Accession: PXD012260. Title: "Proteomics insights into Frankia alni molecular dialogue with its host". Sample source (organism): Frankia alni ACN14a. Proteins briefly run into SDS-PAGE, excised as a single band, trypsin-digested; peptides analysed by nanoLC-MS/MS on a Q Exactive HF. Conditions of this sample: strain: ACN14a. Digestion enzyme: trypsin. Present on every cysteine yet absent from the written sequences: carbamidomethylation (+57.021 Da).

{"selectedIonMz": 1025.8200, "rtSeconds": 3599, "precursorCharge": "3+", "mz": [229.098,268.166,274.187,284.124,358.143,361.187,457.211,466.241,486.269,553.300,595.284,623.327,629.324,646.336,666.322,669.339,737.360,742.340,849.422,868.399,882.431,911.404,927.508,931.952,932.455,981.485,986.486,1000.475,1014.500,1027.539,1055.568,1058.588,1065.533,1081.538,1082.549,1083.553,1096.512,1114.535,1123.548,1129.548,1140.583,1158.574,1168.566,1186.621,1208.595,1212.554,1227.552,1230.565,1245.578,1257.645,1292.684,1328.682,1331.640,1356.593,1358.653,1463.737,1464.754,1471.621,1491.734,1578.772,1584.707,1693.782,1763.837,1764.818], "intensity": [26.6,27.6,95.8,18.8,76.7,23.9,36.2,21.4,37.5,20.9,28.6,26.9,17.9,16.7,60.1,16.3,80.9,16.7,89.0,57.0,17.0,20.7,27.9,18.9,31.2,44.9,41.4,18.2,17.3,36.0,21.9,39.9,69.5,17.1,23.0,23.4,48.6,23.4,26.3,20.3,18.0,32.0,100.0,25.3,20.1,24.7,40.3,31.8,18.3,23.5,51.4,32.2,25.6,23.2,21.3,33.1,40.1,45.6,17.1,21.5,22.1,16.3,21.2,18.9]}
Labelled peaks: 466.24 is y3+; 595.28 is y4+; 629.32 is b12++; 646.34 is b6+; 666.32 is y5+; 737.36 is y6+; 868.40 is y7+; 927.51 is b9+; 981.49 is y8+; 1055.57 is b10+; 1096.51 is y9+; 1227.55 is y10+; 1257.65 is b12+; 1328.68 is b13+; 1356.59 is y11+; 1471.62 is y12+; 1491.73 is b14+; 1584.71 is y13+
Proposed peptide: GAPYTRPLAQMAAYLDEMDLMAAEQYR
Estimated confidence: near certain
Chemical formula: C134H207N35O42S3
Monoisotopic mass: 3074.4300 Da
Bond coverage: 16 of 26
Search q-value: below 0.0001
Protein match: Luciferase-like domain-containing protein (FRAAL0072, Q0RUI5)
Location: 121-147
Taxon: Frankia alni
Precursor neutral mass: 3074.438 Da
Order taken from the database: G1-R6, P7-A9, M11-A12, Q25-R27